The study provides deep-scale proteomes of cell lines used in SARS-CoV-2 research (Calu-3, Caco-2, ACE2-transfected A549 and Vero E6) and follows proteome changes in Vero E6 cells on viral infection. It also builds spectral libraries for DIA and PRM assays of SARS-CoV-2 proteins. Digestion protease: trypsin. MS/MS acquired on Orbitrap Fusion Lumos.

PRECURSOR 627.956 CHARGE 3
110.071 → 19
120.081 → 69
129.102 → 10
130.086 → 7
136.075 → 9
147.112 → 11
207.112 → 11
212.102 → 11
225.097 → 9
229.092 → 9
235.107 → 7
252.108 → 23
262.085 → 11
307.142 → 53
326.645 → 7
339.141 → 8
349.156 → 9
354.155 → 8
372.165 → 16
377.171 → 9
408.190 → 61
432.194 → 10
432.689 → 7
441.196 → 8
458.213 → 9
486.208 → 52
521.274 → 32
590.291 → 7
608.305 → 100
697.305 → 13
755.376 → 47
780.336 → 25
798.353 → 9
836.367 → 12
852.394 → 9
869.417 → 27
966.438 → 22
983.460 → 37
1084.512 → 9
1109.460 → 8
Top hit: FSHNPNTTNNFSLTC(cam)K - confident, 99%
Molecular formula: C80H120N24O27S
Monoisotopic mass: 1880.8475 Da
Explained intensity: 92%
Backbone bonds with an ion: 13 of 15
What each peak is:
- 608.305: y5
- 120.081: Imm-F
- 408.190: y3
- 307.142: y2
- 486.208: b4
- 755.376: y6
- 983.460: y8
- 521.274: y4
- 869.417: y7
- 780.336: b7-18
- 252.108: internal HN
- 966.438: y8-17
- 110.071: Imm-H
- 372.165: b3
- 697.305: b6
- 147.112: y1
- 212.102: internal NP
- 207.112: a2
- 262.085: internal TC(cam)
- 129.102: y1-18
- 798.353: b7
- 852.394: y7-17
- 349.156: b6^2
- 229.092: internal NN
- 458.213: a4
- 225.097: internal SH
- 1084.512: y9
- 354.155: b3-18
- 441.196: b8-18^2
- 339.141: internal SHN
- 130.086: y1-17
- 590.291: y5-18
- 235.107: b2